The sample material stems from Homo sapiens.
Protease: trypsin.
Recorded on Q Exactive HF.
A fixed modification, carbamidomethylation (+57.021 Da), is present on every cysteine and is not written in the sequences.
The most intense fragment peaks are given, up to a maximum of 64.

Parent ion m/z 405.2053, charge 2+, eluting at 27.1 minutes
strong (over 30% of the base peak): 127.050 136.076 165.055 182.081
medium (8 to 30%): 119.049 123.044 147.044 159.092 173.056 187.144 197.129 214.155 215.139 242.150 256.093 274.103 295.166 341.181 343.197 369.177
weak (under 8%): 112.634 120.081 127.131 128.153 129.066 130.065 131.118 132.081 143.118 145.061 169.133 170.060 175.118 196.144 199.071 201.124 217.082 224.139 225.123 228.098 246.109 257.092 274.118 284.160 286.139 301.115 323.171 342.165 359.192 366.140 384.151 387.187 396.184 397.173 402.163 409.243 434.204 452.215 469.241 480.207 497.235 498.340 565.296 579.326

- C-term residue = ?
  Tyrosine (Y).

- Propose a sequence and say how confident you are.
  * GDTIQLY, fairly high, 95%

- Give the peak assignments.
  imm(Y) (136.076) | a2+ (145.061) | b2+ (173.056) | y1+ (182.081) | int(TI-CO) (187.144) | int(TI-H2O) (197.129) | int(DT-H2O) (199.071) | int(IQ-CO) (214.155) | int(TI) (215.139) | int(DT) (217.082) | int(IQ) (242.150) | a3+ (246.109) | b3-H2O+ (256.093) | b3+ (274.103) | y2+ (295.166) | int(TIQ) (343.197) | a4+ (359.192) | b4-H2O+ (369.177) | b4+ (387.187) | b5-H2O+ (497.235)

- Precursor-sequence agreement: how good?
  The calculated m/z equals 405.2056; accordingly, the error equals -0.8 ppm.